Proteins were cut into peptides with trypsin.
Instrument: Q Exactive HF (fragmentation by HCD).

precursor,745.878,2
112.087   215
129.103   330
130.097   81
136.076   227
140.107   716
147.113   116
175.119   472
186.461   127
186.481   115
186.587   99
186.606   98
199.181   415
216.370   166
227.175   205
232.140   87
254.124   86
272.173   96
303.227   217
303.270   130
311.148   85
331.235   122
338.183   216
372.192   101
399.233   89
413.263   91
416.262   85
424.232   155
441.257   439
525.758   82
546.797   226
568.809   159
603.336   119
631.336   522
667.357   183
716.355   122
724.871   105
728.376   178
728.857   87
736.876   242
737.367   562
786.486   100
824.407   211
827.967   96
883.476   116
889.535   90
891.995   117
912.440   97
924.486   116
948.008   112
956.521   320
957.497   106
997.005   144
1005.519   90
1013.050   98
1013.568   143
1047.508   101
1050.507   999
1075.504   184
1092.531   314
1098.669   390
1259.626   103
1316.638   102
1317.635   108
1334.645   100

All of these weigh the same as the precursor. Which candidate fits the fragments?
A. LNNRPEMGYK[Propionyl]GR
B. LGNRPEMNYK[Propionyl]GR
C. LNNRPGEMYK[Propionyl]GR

Which one? B, LGNRPEMNYK[Propionyl]GR. Looking at matched b and y ions, we get 7 for A, 12 for B and 7 for C.

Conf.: 0.90
Fragment ions: imm R-17 (112.09) | imm Y (136.08) | y1 (175.12) | y2 (232.14) | y3-17 (399.23) | a4 (413.26) | y3 (416.26) | b4-17 (424.23) | b4 (441.26) | y8(2+) (525.76) | b6 (667.36) | parent-18(2+) (736.88) | parent-17(2+) (737.37) | y6 (824.41) | b8 (912.44) | a9 (1047.51) | y8 (1050.51) | b9 (1075.50) | b10 (1259.63) | b11 (1316.64) | b11 M+1 (1317.64)